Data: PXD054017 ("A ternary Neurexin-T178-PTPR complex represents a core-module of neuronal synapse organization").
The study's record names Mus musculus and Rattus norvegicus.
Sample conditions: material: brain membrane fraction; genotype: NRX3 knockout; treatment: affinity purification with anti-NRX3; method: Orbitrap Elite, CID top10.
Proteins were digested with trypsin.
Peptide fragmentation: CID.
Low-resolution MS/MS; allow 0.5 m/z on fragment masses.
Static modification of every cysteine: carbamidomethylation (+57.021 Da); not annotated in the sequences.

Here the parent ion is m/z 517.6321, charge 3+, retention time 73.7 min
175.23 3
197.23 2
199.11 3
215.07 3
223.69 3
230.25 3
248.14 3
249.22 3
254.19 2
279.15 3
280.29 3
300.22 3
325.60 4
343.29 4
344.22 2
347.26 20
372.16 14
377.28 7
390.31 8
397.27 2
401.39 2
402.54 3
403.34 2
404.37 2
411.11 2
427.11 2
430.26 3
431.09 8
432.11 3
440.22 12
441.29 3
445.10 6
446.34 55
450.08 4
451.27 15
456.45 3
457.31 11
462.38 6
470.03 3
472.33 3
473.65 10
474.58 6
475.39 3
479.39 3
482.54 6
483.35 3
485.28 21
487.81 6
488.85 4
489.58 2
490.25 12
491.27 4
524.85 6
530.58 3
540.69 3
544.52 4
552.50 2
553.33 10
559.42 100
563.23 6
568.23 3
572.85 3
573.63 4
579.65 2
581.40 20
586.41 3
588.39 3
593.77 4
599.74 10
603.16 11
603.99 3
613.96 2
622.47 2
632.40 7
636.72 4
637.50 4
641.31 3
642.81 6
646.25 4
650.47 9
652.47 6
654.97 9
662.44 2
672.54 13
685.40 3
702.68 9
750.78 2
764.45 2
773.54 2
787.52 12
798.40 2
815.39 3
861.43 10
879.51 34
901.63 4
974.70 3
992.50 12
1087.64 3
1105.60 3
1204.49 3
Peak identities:
y2	248.14
y3	347.26
b3-H2O	372.16
b3	390.31
b7^2	440.22
y4	446.34
y8^2	451.27
b4-H2O	485.28
y9^2	524.85
b9^2	553.33
y5	559.42
y10^2	581.40
b10^2	603.16
b5-H2O	632.40
b5	650.47
y11^2	654.97
y6	672.54
y12-H2O^2 or b12^2	702.68
b6	764.45
y7	787.52
b7-H2O	861.43
b7	879.51
y8	901.63
b8	992.50
b9-H2O	1087.64
b9	1105.60
Candidate sequences:
* EIFLFNDLLVVTK [near certain]
Chemical formula: C75H119N15O20
Share of listed intensity explained: 60%
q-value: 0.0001